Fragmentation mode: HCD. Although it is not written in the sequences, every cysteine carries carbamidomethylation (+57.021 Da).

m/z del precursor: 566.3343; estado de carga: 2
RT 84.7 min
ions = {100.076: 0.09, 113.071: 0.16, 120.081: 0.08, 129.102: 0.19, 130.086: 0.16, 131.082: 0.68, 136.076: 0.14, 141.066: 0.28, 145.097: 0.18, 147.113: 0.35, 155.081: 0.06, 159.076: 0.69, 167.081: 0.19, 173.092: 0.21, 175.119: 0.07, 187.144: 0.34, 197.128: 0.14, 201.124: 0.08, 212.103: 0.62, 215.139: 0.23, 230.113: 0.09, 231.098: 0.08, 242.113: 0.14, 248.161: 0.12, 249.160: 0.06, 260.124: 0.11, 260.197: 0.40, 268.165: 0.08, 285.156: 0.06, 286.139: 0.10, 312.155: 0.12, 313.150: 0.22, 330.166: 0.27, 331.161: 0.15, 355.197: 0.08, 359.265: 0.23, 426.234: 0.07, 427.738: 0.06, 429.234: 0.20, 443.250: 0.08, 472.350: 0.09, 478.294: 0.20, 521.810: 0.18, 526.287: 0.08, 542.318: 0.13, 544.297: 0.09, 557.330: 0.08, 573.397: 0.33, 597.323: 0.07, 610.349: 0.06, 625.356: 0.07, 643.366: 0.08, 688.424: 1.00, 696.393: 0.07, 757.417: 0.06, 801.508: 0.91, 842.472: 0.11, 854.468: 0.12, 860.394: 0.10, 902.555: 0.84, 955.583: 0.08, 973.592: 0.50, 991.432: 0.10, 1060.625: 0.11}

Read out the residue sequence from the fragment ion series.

Charge 2+ and m/z 566.3343 put the neutral mass of the precursor at 1130.654 Da.

Reading the y ions from the C-terminus, with water plus a proton (19.018) as the start:
y1 147.113: +128.095 = K
y2 260.197: +113.084 = L/I
y3 359.265: +99.068 = V
y4 472.350: +113.085 = L/I
y5 573.397: +101.047 = T
y6 688.424: +115.027 = D
y7 801.508: +113.084 = L/I
y8 902.555: +101.047 = T
y9 973.592: +71.037 = A
y10 1060.625: +87.033 = S
End of the y ladder to MH+: 71.04 = A

b ladder, read from the N-terminal end, beginning with a proton (1.007):
b2 159.076: +158.069 = a gap that fits A + S, or G + T (order open)
b3 230.113: +71.037 = A
b4 331.161: +101.048 = T

Peptide: ASATLDTLVLK | calculated mass: 1130.655 Da. These steps cannot tell L from I.

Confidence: 0.99
Peaks accounted for: 147.113 y(1); 260.197 y(2); 359.265 y(3); 472.350 y(4); 573.397 y(5); 688.424 y(6); 801.508 y(7); 902.555 y(8); 973.592 y(9); 1060.625 y(10); 159.076 b(2); 230.113 b(3); 331.161 b(4); 129.102 y(1)-H2O; 130.086 y(1)-NH3; 955.583 y(9)-H2O; 478.294 y(9)-H2O++; 521.810 y(10)-H2O++; 141.066 b(2)-H2O; 212.103 b(3)-H2O; 313.150 b(4)-H2O; 426.234 b(5)-H2O; 854.468 b(9)-H2O; 131.082 a(2); 557.330 prec-H2O++; 145.097 AT-CO internal; 155.081 AT-H2O internal; 173.092 AT internal; 187.144 TL-CO internal; 197.128 TL-H2O internal; 215.139 TL internal; 242.113 SAT-H2O internal; 260.124 SAT internal; 312.155 TLD-H2O internal; 330.166 TLD internal; 429.234 DTLV internal; 443.250 LDTL internal